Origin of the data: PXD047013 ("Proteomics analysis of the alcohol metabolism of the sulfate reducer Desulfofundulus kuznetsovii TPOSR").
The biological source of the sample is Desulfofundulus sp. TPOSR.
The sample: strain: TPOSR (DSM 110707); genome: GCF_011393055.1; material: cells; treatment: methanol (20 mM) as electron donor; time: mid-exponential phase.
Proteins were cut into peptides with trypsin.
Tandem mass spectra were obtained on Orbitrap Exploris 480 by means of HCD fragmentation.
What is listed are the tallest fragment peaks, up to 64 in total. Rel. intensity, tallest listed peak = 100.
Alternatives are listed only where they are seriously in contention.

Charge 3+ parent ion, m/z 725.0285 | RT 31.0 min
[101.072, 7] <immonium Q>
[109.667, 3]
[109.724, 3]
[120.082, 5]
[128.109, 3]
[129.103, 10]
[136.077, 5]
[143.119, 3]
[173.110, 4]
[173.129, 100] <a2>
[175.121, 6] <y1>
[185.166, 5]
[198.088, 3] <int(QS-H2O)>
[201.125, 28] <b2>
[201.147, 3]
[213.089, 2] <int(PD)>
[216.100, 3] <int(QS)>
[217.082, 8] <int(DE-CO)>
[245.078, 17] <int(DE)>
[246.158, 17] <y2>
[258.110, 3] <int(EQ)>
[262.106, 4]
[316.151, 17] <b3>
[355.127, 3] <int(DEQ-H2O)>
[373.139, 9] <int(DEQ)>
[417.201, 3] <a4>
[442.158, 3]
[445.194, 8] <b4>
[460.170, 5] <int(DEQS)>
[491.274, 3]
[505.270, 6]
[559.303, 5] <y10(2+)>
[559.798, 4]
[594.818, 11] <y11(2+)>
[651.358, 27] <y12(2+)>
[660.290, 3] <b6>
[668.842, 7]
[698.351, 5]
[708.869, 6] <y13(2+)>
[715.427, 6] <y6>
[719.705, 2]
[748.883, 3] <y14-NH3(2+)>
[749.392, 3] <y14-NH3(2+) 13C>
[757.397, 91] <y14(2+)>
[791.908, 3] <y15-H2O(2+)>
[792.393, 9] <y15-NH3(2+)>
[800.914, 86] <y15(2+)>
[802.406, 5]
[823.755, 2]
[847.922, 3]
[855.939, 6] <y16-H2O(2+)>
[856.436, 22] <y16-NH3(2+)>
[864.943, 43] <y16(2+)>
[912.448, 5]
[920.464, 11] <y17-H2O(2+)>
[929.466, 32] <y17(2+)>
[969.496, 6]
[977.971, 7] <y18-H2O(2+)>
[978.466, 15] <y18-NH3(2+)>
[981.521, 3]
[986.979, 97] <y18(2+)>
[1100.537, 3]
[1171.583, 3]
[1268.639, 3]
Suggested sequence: SIDEQSPDIAMGVDRALEAR - 99%
Modified residues: none
Formula: C89H149N27O34S
Calculated mass: 2172.0481 Da
Precursor mass error: +7.2 ppm
Backbone bonds with an ion: 12 of 19
Peptide ends: one end was not made by the enzyme
Residues whose order the peaks leave open: S1-I2, M11-D14, R15-E18